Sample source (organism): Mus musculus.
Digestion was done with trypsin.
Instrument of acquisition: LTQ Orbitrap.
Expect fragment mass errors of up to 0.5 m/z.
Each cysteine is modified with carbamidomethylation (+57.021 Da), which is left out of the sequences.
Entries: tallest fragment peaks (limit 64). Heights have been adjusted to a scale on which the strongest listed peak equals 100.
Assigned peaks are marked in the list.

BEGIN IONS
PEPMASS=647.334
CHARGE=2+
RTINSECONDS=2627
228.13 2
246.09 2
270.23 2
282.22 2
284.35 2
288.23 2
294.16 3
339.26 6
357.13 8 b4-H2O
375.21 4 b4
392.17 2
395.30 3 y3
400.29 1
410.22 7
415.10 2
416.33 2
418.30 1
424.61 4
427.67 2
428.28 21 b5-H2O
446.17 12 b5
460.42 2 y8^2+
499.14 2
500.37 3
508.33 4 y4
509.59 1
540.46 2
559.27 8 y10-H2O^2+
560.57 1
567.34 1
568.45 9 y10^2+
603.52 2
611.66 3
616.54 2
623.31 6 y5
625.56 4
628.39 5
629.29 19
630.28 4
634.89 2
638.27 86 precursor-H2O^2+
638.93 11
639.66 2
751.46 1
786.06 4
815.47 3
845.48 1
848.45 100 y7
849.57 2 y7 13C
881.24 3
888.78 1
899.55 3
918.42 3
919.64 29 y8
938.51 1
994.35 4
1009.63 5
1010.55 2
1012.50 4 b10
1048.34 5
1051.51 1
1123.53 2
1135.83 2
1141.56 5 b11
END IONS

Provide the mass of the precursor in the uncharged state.
1292.653 Da, found by subtracting 1.00728 from the m/z and multiplying the difference by 2.

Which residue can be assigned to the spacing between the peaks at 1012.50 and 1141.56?
The spacing of 129.06 matches glutamate (E), whose residue mass is 129.04.

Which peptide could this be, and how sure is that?
TGSEAPQDLLEK[Label:13C(6)] - 99%